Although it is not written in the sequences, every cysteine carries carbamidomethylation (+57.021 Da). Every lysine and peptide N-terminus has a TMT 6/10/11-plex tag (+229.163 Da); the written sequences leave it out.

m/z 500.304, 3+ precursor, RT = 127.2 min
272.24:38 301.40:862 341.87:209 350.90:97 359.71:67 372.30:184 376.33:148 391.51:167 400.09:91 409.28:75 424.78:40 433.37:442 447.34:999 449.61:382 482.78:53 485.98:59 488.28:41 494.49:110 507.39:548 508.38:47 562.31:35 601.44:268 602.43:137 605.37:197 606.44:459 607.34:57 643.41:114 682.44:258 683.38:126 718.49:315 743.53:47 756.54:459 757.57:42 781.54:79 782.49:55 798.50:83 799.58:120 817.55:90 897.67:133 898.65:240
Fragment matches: 376.33 -> y1, 507.39 -> y2, 606.44 -> y3, 743.53 -> y4, 372.30 -> y4++, 485.98 -> y6++, 643.41 -> b3, 756.54 -> b4, 447.34 -> b5++, 562.31 -> b7++, 494.49 -> parent-H2O+++, 508.38 -> y2 13C, 607.34 -> y3 13C, 757.57 -> b4 13C
Rank 1: LWNLHVMK [high, 99%]
PTMs: only the fixed ones
Chemical formula: C65[13C]8H117N15[15N]2O14S
Monoisotopic mass: 1497.8896 Da
Share of listed intensity explained: 41%
Backbone bonds with an ion: 6 of 7
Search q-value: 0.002
Neutral mass: 1497.890 Da

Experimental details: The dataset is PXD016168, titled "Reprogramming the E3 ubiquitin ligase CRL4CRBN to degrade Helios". Sampled organism(s): Homo sapiens. Conditions of this sample: run type: fraction series; strain: Jurkat; material: cells; health: T-cell acute lymphoblastic leukemia cell line; time: 4 hours; tmt channels: vehicle (DMSO) x3, ALV1 1 µM, ALV2 1 µM; fraction: 18. Protein cleavage by trypsin. The instrument in this experiment was Orbitrap Fusion Lumos; ions were fragmented by CID. Fragment tolerance: 0.5 m/z.